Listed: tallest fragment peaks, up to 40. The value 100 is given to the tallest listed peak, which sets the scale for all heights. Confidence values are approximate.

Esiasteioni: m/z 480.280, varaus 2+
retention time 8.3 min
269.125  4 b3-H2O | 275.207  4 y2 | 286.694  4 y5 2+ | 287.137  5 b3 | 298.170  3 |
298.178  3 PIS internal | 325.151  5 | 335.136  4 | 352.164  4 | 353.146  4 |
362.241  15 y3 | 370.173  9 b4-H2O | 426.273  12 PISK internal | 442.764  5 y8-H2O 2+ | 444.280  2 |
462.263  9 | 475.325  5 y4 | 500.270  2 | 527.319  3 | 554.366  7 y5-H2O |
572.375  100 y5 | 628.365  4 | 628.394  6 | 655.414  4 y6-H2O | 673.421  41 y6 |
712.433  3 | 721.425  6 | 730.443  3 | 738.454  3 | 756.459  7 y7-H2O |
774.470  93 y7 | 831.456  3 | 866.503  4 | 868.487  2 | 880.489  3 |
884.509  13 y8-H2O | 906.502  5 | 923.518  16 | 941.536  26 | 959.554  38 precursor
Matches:
- GQTTPISKK	very high
Mods: none | Chemical formula: C41H74N12O14 | Calculated monoisotopic mass: 958.5447 Da | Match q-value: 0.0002 | Observed mass: 958.545 Da

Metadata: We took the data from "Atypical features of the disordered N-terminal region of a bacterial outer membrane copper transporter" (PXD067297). The sample material stems from Caulobacter vibrioides NA1000. Cleaved with trypsin. Instrument for these spectra: timsTOF Pro.